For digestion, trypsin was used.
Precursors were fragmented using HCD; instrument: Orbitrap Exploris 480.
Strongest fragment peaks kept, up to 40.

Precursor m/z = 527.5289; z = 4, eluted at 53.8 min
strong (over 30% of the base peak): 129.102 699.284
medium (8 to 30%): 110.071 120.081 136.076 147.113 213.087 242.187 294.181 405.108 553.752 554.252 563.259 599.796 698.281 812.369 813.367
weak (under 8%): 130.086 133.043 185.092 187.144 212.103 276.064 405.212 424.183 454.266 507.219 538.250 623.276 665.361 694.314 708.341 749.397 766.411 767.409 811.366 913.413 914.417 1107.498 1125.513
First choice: RIFGESHIEEIAAEHQLK (prob. 60%)
Fragment ions:
110.07,H immonium
120.08,F immonium
129.10,y1-18
130.09,y1-17
147.11,y1
242.19,y2-18
405.21,b7-18^2+
599.80,b10^2+